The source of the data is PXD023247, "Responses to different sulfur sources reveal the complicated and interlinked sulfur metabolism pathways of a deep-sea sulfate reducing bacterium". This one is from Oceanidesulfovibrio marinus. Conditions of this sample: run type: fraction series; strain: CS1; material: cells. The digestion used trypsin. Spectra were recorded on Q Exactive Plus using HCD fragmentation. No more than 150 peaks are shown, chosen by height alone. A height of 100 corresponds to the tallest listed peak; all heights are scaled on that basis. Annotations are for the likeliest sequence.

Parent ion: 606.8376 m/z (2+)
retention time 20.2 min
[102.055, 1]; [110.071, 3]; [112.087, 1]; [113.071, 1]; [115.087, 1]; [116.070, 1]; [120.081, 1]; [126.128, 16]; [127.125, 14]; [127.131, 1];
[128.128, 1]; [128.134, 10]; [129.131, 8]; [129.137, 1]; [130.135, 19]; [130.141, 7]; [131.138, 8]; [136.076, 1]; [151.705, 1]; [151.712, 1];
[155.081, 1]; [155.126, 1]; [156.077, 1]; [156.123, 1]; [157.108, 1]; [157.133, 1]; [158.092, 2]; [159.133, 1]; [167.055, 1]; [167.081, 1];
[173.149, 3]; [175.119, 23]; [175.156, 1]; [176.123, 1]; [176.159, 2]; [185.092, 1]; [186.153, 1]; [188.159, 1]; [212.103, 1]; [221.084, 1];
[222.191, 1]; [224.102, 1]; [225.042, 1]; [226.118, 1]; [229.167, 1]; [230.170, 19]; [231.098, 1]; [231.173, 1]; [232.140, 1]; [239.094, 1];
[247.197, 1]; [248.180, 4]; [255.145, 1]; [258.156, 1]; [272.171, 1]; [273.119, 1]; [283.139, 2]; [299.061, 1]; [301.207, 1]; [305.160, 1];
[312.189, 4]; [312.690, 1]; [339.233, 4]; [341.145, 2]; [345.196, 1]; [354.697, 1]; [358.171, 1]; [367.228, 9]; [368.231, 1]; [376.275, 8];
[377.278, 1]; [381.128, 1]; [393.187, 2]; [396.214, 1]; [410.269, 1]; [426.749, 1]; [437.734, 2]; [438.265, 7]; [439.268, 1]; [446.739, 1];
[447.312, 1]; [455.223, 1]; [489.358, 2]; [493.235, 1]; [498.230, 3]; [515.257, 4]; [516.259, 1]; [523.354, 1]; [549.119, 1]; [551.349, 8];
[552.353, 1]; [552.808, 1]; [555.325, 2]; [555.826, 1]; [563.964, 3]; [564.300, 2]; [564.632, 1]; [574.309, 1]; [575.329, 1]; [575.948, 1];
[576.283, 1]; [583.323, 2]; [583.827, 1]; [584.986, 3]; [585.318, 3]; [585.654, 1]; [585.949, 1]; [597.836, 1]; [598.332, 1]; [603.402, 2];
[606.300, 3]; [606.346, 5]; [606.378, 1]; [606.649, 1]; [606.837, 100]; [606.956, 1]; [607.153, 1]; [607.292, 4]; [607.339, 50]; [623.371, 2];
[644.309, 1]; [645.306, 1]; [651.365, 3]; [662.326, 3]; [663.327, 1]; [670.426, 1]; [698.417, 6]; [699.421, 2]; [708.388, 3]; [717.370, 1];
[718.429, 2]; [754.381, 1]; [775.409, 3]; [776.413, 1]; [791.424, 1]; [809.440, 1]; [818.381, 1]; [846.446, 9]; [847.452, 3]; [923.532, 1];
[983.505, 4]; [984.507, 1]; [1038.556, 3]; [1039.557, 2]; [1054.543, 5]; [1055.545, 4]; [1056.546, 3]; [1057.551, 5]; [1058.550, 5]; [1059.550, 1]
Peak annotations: y1 +R 175.119; y5 515.257; y6 +F 662.326; y7 +I 775.409; y8 +A 846.446; b1 +(tmt)-H 367.228; b2 +A 438.265; b3 +I 551.349; b4 +F 698.417; b6++ +PG 426.749; b7 +A 923.532; b8 +D 1038.556; y1-H2O 157.108; y1-NH3 158.092; y2-NH3 273.119; y5-NH3 498.230; y6-H2O 644.309; a1 339.233; a2 410.269; a3 523.354; a4 670.426; p-H2O++ 597.836; p++ 606.837; internal PG 155.081; internal PGA 226.118; internal PGAD 341.145; immonium H 110.071; immonium R-NH3 112.087; immonium F 120.081; cleaved tag 230.170; tag reporter 126.128; tag reporter 127.125; tag reporter 127.131; tag reporter 128.128; tag reporter 128.134; tag reporter 129.131; tag reporter 129.137; tag reporter 130.135; tag reporter 130.141; tag reporter 131.138; y1 iso1 176.123; cleaved tag iso1 231.173; b1 iso1 368.231; b2 iso1 439.268; y5 iso1 516.259; b3 iso1 552.353; p-H2O++ iso1 598.332; y6 iso1 663.327; b4 iso1 699.421; y7 iso1 776.413; y8 iso1 847.452; b8 iso1 1039.557
Best hit: (tmt)-HAIFPGADR (0.99)
Molecular formula: C52[13C]4H86N15[15N]O14
Calculated monoisotopic mass: 1211.6614 Da
Precursor error: -0.6 ppm
Backbone bonds with an ion: 7 of 8
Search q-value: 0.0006
Source protein: Biotin synthase (bioB, A0ABX6NMF4)
Protein's organism: Oceanidesulfovibrio marinus
Precursor neutral mass: 1211.661 Da
Residues whose order the peaks leave open: P5-G6